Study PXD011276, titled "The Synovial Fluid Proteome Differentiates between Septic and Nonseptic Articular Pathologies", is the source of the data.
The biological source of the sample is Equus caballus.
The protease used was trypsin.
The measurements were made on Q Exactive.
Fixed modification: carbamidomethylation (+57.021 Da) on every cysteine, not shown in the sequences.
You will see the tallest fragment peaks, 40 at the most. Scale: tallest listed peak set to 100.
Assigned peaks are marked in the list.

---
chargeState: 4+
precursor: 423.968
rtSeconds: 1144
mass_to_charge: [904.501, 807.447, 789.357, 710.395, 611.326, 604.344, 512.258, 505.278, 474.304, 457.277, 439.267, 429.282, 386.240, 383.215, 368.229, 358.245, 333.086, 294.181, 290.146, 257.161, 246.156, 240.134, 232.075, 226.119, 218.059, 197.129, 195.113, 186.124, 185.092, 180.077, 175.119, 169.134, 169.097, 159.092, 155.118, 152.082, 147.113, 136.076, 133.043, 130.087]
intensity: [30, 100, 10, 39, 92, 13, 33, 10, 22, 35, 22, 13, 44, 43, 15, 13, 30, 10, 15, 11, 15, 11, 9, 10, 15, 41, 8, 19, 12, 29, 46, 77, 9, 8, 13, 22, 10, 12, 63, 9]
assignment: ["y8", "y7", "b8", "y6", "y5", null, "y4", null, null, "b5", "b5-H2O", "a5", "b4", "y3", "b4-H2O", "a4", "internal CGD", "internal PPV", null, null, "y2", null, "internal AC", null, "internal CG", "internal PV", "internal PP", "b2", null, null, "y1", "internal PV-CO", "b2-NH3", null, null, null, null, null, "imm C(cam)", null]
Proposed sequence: KGTVACGDPPVVEHAR, 99%
Calculated monoisotopic mass: 1691.8413 Da | Explained intensity: 80% | Cleavages seen: 11 of 15 | Species: Equus caballus | Observed mass: 1691.843 Da